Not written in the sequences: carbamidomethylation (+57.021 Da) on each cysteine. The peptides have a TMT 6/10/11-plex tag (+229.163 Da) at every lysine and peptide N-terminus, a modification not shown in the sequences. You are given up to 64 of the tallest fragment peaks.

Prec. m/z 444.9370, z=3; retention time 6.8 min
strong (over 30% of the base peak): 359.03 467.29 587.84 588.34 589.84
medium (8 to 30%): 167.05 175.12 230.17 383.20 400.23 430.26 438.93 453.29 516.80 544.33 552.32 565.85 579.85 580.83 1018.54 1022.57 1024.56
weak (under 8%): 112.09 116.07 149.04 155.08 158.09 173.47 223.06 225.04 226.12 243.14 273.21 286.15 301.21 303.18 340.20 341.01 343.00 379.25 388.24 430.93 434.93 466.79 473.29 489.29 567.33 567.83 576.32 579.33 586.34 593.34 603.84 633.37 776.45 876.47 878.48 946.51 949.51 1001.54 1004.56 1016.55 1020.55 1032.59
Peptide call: ASTSKPGAR
How sure: confident, 99%
Other contenders: none
Modifications: only the fixed ones
Elemental formula: C51[13C]8H103N15[15N]2O17
Monoisotopic mass: 1331.7927 Da
Error: -2.6 ppm
Intensity explained: 33%
Ions assigned: 175.12 is y1; 303.18 is y3; 400.23 is y4; 379.25 is y5++; 473.29 is y7++; 1032.59 is y8; 516.80 is y8++; 301.21 is b1; 388.24 is b2; 489.29 is b3; 576.32 is b4; 467.29 is b5++; 544.33 is b7++; 579.85 is b8++; 158.09 is y1-NH3; 286.15 is y3-NH3; 383.20 is y4-NH3; 273.21 is a1; 438.93 is p-H2O+++; 226.12 is internal PGA; 633.37 is internal STSK; 112.09 is Imm-R-NH3; 230.17 is tag ion

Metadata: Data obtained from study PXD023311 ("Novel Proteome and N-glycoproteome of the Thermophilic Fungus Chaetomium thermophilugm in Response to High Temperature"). The analysed material came from Thermochaetoides thermophila. Recorded for this sample: strain: CGMCC 3.17990; material: mycelium; medium: CCM medium; time: 3 days growth; temperature: 30, 50 and 55 °C mixed in one TMT set; fraction: 8. Enzyme used for proteolysis: trypsin. Spectra from Q Exactive Plus, fragmentation method HCD.